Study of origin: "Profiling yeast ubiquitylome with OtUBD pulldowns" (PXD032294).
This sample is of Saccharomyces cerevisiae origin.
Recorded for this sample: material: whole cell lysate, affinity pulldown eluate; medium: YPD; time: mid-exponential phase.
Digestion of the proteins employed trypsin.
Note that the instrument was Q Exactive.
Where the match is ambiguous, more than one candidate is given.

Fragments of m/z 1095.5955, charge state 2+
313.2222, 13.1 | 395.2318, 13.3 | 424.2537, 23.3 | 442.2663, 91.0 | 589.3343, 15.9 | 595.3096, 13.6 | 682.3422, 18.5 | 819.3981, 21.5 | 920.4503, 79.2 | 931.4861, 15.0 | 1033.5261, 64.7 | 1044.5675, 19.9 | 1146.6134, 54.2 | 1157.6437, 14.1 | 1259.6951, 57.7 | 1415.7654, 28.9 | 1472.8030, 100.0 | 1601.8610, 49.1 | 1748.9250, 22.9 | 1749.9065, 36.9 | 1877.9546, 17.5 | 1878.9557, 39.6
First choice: ALKEFEGGVIIITHSAEFTK 99%
Modifications: none; Theoretical neutral mass: 2189.1732 Da; Share of listed intensity explained: 91%; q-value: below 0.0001; From protein: Elongation factor 3A (YEF3, P16521); Taxon: Saccharomyces cerevisiae; Measured neutral mass: 2189.176 Da; Order not fixed by the main ion series: A1-K3, G8-V9, A16-E17, F18-K20
Ion assignments:
* 395.2318 = y3
* 595.3096 = y5
* 682.3422 = y6
* 819.3981 = y7
* 920.4503 = y8
* 1033.5261 = y9
* 1146.6134 = y10
* 1259.6951 = y11
* 1415.7654 = y13
* 1472.8030 = y14
* 1601.8610 = y15
* 1748.9250 = y16
* 1877.9546 = y17
* 313.2222 = b3
* 442.2663 = b4
* 589.3343 = b5
* 931.4861 = b9
* 1044.5675 = b10
* 1157.6437 = b11
* 424.2537 = b4-H2O